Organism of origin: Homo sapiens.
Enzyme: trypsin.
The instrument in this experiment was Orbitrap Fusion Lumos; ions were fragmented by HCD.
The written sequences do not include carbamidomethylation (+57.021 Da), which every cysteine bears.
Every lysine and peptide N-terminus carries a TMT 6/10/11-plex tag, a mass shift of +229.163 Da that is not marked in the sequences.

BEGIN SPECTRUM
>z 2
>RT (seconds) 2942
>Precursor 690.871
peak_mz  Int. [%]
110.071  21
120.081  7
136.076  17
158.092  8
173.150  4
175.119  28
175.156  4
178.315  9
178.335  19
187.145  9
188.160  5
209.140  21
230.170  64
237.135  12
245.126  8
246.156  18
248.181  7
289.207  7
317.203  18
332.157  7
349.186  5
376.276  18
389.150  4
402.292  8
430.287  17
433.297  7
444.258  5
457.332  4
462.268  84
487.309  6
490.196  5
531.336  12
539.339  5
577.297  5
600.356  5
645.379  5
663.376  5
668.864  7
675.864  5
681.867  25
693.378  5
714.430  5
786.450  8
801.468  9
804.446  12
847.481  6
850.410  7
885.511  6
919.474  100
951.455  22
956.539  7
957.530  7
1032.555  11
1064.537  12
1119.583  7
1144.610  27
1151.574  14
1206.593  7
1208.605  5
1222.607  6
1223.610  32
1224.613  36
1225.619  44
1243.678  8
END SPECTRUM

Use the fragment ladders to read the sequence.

Precursor m/z 690.871 at 2+ works out to 1379.727 Da neutral mass.

The y-ion series, read from the C-terminus, with a start of 19.018 (water plus a proton):
y1 175.119: +156.101 = R
y3 349.186: +174.067 = perhaps S + S
y4 462.268: +113.082 = L/I
y5 577.297: +115.029 = D
y7 850.410: +273.113 = a gap that fits C(+57.02) + L/I, or S + W (order open)
y8 951.455: +101.045 = T
y9 1064.537: +113.082 = L/I
Intact peptide (MH+) less the final y ion: 316.20 = S with the terminal +229.16

The b ions, taken from the N-terminus, build up from a proton (1.007):
b1 317.203: +316.196 = S with the terminal +229.16
b2 430.287: +113.084 = L/I
b3 531.336: +101.049 = T
b5 804.446: +273.110 = a gap that fits C(+57.02) + L/I, or S + W (order open)
b6 919.474: +115.028 = D
b7 1032.555: +113.081 = L/I
b8 1119.583: +87.028 = S
Subtract the last b ion from the whole peptide (MH+, less water): 243.14 = a gap that fits R + S (order open)

Across the two ladders, b 1119.583 to the complement of y 175.119: 87.04 = S

Result: SLT<273.110>DLSSR, incomplete where a mass is shown. Each L may be isoleucine.

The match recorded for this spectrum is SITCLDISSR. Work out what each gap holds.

- C(+57.02)L: calculated 273.115, observed 273.110
The peptide's calculated mass is 1379.728 Da.

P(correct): 99%
What each peak is: 158.092: y(1)-NH3 | 175.119: y(1) | 230.170: intact tag | 245.126: y(2)-NH3 | 289.207: a(1) | 317.203: b(1) | 332.157: y(3)-NH3 | 349.186: y(3) | 389.150: CLD internal | 402.292: a(2) | 430.287: b(2) | 444.258: y(4)-H2O | 462.268: y(4) | 490.196: TCLD internal | 531.336: b(3) | 577.297: y(5) | 681.867: parent-H2O++ | 786.450: b(5)-H2O | 804.446: b(5) | 850.410: y(7) | 919.474: b(6) | 951.455: y(8) | 1032.555: b(7) | 1064.537: y(9) | 1119.583: b(8)